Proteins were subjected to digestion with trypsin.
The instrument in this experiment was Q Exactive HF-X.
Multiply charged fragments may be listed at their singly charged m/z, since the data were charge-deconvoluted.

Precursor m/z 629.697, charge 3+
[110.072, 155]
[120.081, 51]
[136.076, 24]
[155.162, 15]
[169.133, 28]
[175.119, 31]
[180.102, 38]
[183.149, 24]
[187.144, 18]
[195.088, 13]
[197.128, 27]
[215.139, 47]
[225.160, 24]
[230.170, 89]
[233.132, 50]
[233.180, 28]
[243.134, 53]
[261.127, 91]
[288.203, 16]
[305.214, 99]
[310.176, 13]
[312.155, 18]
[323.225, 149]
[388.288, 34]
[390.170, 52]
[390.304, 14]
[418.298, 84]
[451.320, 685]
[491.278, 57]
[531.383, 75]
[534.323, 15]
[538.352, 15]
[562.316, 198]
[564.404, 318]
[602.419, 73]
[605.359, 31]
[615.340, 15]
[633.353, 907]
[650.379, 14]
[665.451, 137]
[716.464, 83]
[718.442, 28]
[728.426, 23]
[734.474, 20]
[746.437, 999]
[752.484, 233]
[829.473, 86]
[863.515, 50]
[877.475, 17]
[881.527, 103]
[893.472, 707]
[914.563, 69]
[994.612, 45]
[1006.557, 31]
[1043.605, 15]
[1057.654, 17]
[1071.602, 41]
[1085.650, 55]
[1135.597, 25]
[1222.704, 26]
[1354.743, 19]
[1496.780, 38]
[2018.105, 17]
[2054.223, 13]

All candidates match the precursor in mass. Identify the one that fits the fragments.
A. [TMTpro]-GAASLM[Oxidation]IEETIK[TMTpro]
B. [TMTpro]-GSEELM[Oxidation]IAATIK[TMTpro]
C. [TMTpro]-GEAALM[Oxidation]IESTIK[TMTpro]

Option C: [TMTpro]-GEAALM[Oxidation]IESTIK[TMTpro].

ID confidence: 99%
Interpreted peaks: 187.144 is int(TI-CO) | 197.128 is int(TI-H2O) | 215.139 is int(TI) | 233.132 is int(LM[Oxidation]-CO) | 243.134 is int(IE) | 261.127 is int(LM[Oxidation]) | 305.214 is cleaved tag | 390.170 is int(M[Oxidation]IE) | 451.320 is y1+ | 491.278 is b2+ | 534.323 is a3+ | 562.316 is b3+ | 564.404 is y2+ | 605.359 is a4+ | 615.340 is b4-H2O+ | 633.353 is b4+ | 665.451 is y3+ | 718.442 is a5+ | 728.426 is b5-H2O+ | 734.474 is y4-H2O+ | 746.437 is b5+ | 752.484 is y4+ | 829.473 is b6-CH4SO+ | 863.515 is y5-H2O+ | 881.527 is y5+ | 893.472 is b6+ | 994.612 is y6+ | 1006.557 is b7+ | 1071.602 is b8-CH4SO+ | 1135.597 is b8+